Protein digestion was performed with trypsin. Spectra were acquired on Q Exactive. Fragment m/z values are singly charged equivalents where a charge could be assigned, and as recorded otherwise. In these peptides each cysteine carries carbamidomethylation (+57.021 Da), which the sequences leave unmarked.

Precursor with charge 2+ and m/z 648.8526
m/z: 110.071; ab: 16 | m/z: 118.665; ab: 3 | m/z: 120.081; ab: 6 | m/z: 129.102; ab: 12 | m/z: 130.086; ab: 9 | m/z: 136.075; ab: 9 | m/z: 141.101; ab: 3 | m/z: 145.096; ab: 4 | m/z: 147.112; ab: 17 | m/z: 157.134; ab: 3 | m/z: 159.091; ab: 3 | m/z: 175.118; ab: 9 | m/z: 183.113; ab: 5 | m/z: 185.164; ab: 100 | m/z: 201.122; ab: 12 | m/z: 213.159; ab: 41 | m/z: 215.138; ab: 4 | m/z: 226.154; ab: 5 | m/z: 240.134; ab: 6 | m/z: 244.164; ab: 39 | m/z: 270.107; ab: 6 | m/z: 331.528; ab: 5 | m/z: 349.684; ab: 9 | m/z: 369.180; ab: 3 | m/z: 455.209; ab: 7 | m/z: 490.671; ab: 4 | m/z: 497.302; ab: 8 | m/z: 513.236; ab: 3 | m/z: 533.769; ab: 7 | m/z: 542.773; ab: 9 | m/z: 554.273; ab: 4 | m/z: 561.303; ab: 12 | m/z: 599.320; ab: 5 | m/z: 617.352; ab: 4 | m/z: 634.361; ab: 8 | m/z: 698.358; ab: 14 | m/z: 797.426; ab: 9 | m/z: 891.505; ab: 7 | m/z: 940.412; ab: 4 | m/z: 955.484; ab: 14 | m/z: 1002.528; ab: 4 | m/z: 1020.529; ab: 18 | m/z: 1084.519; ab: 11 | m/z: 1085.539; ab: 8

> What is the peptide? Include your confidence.
VIESAVHGM[+15.9949]LPK (near certain)

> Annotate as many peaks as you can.
147.11  y1
244.16  y2
561.30  y5
698.36  y6
349.68  y6^2+
797.43  y7
542.77  y10^2+
599.32  y11^2+
213.16  b2
129.10  y1-H2O
130.09  y1-NH3
226.15  y2-H2O
497.30  y5-CH4SO
634.36  y6-CH4SO
891.51  y9-CH4SO
533.77  y10-H2O^2+
185.16  a2
110.07  immonium H

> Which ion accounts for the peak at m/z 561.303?
Assignment for m/z 561.303: y5, i.e. the last 5 residues (GMLPK), charge 1+.

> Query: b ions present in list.
b2.

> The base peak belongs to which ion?
m/z 185.164 corresponds to a2, i.e. the first 2 residues (VI), charge 1+, minus CO.

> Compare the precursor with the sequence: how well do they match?
With a calculated m/z of 648.8527, the error comes to -0.1 ppm.